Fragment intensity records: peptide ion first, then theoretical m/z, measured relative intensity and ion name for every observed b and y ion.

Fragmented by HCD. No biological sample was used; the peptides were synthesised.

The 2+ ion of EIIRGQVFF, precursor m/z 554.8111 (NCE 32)
166.086; 67 y1 / 243.134; 4 b2 /
313.155; 35 y2 / 512.319; 4 b4 /
569.341; 4 b5 / 697.399; 48 b6 /
753.404; 5 y6 / 796.468; 100 b7 /
866.488; 19 y7 / 943.536; 33 b8

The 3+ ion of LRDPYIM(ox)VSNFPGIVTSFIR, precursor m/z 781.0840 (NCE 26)
175.119; 3 y1 / 270.192; 1 b2 /
288.203; 2 y2 / 379.713; 1 b6^2+ /
385.219; 2 b3 / 435.271; 2 y3 /
453.231; 13 b7^2+ / 495.293; 49 y9^2+ /
502.765; 10 b8^2+ / 522.303; 5 y4 /
546.281; 6 b9^2+ / 568.827; 9 y10^2+ /
603.303; 8 b10^2+ / 623.351; 16 y5 /
645.336; 10 b5 / 676.837; 48 b11^2+ /
722.420; 25 y6 / 753.874; 2 b13^2+ /
758.420; 14 b6 / 810.416; 2 b14^2+ /
835.504; 5 y7 / 892.525; 16 y8 /
905.455; 12 b7 / 989.578; 100 y9 /
1004.523; 8 b8 / 1091.555; 4 b9 /
1136.646; 7 y10 / 1205.598; 12 b10 /
1250.689; 6 y11 / 1337.721; 6 y12 /
1352.667; 17 b11 / 1436.790; 1 y13

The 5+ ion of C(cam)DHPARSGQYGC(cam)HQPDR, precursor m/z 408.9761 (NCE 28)
175.119; 37 y1 / 194.103; 8 y3^2+ /
207.066; 5 b3^2+ / 290.146; 7 y2 /
326.662; 14 y5^2+ / 337.147; 2 b9^3+ /
387.199; 100 y3 / 406.677; 6 y6^2+ /
413.124; 12 b3 / 435.188; 22 y7^2+ /
441.188; 11 b8^2+ / 505.217; 17 b9^2+ /
509.539; 5 b13^3+ / 511.232; 12 y13^3+ /
515.257; 21 y4 / 516.719; 8 y8^2+ /
543.583; 37 y14^3+ / 586.749; 2 b10^2+ /
615.259; 7 b11^2+ / 652.316; 8 y5 /
695.275; 4 b12^2+ / 881.368; 2 b8

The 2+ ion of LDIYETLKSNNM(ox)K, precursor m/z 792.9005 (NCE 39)
147.113; 14 y1 / 229.118; 100 b2 /
294.148; 11 y2 / 342.202; 34 b3 /
369.184; 2 y6^2+ / 408.191; 9 y3 /
505.266; 3 b4 / 522.234; 11 y4 /
609.266; 31 y5 / 634.308; 2 b5 /
646.330; 2 b11^2+ / 735.356; 3 b6 /
737.361; 19 y6 / 850.445; 11 y7 /
951.493; 12 y8 / 1080.535; 8 y9 /
1243.599; 4 y10

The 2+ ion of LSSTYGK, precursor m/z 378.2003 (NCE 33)
147.113; 31 y1 / 201.123; 22 b2 /
204.134; 100 y2 / 367.198; 92 y3 /
468.245; 29 y4 / 555.277; 54 y5 /
642.309; 97 y6

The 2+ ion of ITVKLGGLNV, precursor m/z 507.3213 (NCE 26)
118.086; 16 y1 / 215.139; 54 b2 /
232.129; 33 y2 / 314.207; 1 b3 /
345.213; 1 y3 / 391.760; 2 b8^2+ /
400.255; 1 y8^2+ / 402.235; 1 y4 /
442.302; 5 b4 / 448.782; 17 b9^2+ /
450.779; 2 y9^2+ / 459.256; 3 y5 /
555.386; 7 b5 / 572.340; 8 y6 /
612.408; 5 b6 / 669.429; 13 b7 /
700.435; 28 y7 / 782.513; 58 b8 /
799.504; 100 y8 / 896.556; 35 b9 /
900.551; 57 y9